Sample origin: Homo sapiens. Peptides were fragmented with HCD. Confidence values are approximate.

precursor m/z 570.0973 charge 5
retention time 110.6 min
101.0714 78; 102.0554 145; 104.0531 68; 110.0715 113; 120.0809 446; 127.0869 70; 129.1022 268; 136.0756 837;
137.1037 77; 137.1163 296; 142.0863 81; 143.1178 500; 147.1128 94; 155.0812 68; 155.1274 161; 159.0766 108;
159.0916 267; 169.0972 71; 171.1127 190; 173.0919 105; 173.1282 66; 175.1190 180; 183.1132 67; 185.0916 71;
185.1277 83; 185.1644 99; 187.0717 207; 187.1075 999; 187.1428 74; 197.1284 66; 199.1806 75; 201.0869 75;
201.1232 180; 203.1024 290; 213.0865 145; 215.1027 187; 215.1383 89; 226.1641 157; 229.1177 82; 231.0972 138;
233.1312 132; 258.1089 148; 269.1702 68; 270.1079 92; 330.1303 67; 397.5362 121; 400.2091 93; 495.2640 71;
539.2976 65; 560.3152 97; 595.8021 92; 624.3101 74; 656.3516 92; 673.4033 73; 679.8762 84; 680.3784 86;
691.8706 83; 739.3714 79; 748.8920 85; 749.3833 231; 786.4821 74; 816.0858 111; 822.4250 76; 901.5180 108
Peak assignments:
101.0714,immonium Q
102.0554,immonium E
136.0756,immonium Y
143.1178,a2
159.0916,immonium W
171.1127,b2
175.1190,y1
560.3152,y4
673.4033,y5
679.8762,y11^2+
680.3784,y11^2+ iso1
786.4821,y6
816.0858,y20^3+
901.5180,y7
Likeliest peptide: AVTELGRPDAEYWNSQKDLLEQKR
How sure: 90%
Modified residues: none | Molecular formula: C124H196N36O41 | Calculated monoisotopic mass: 2845.4359 Da | Precursor mass error: +5.0 ppm | Intensity explained: 29%